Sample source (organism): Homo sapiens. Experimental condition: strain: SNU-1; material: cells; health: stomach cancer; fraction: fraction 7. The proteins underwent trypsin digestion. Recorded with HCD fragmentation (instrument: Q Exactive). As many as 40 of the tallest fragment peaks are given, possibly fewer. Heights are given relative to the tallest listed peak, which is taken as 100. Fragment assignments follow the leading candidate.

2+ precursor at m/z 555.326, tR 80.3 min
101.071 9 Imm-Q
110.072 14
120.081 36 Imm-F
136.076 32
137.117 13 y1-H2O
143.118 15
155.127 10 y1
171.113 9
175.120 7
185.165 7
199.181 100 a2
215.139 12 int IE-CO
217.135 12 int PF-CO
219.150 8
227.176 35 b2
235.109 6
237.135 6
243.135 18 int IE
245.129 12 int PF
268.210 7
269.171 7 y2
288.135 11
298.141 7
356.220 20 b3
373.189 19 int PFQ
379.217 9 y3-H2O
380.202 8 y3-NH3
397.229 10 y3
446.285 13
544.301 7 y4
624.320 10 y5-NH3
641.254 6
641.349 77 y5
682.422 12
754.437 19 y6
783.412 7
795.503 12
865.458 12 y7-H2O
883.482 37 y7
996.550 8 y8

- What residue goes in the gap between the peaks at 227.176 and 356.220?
  That is a gap of 129.044, so it matches glutamate (E) (residue mass 129.043).

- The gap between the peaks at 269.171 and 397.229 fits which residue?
  The gap is 128.058, which matches glutamine (Q), residue mass 128.059.

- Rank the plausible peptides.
  IIELPFQNK[Label:13C(6)15N(2)] (confident, 99%)

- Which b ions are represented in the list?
  b2 and b3.

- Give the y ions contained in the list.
  y1, y2, y3, y4, y5, y6, y7 and y8.